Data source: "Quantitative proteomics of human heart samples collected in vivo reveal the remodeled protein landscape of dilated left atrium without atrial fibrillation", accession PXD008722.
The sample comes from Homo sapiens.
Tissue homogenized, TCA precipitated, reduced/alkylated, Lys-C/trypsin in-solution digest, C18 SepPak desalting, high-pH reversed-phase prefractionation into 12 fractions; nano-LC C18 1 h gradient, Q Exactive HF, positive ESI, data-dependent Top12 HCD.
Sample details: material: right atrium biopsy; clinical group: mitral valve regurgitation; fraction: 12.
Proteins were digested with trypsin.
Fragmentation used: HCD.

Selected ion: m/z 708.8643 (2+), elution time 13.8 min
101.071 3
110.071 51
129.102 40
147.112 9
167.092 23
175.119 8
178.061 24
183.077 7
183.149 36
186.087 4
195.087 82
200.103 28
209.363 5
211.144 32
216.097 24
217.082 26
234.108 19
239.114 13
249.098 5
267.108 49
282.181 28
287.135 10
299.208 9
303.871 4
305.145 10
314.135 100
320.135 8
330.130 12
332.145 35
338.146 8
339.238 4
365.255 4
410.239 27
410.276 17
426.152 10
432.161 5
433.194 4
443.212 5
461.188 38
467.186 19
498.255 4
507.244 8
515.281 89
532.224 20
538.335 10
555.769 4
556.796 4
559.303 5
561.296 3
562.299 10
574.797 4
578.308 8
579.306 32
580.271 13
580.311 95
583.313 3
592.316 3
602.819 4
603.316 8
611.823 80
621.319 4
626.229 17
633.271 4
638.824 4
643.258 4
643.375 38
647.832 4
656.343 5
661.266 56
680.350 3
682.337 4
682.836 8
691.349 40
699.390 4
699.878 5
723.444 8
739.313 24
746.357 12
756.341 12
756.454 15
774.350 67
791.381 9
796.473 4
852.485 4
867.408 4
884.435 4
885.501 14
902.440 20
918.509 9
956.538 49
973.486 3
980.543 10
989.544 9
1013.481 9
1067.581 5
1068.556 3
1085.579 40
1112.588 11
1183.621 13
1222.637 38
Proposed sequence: GHHEAEIKPLAQS, uncertain or GHHEAELKPLAQS, uncertain
The I/L forms fit the peaks equally well.
Precursor neutral mass: 1415.714 Da
What each peak is (top candidate):
| m/z | ion |
|---|---|
| 101.07 | Q immonium |
| 110.07 | H immonium |
| 167.09 | a2 |
| 183.15 | internal PL-CO |
| 195.09 | b2 |
| 200.10 | internal AQ |
| 211.14 | internal PL |
| 216.10 | y2-H2O |
| 217.08 | y2-NH3 |
| 234.11 | y2 |
| 239.11 | internal HE-CO |
| 249.10 | internal HE-H2O |
| 267.11 | internal HE |
| 282.18 | internal PLA |
| 287.14 | y3-H2O |
| 305.15 | y3 |
| 314.14 | b3-H2O |
| 320.14 | internal HEA-H2O |
| 330.13 | internal EAE |
| 332.15 | b3 |
| 338.15 | internal HEA |
| 339.24 | internal IKP |
| 410.24 | internal PLAQ |
| 410.28 | internal KPLA |
| 433.19 | a4 |
| 443.21 | b8-NH3++ |
| 461.19 | b4 |
| 467.19 | internal HEAE |
| 498.26 | y5-NH3 |
| 515.28 | y5 |
| 532.22 | b5 |
| 556.80 | b10++ |
| 583.31 | b11-H2O++ |
| 592.32 | b11++ |
| 602.82 | y11-H2O++ |
| 603.32 | y11-NH3++ |
| 611.82 | y11++ |
| 633.27 | a6 |
| 643.26 | b6-H2O |
| 643.38 | y6 |
| 647.83 | b12-NH3++ |
| 656.34 | b12++ |
| 661.27 | b6 |
| 680.35 | y12++ |
| 746.36 | a7 |
| 756.34 | b7-H2O |
| 756.45 | y7 |
| 774.35 | b7 |
| 884.44 | b8-H2O |
| 885.50 | y8 |
| 902.44 | b8 |
| 956.54 | y9 |
| 1068.56 | y10-NH3 |
| 1085.58 | y10 |
| 1112.59 | b10 |
| 1183.62 | b11 |
| 1222.64 | y11 |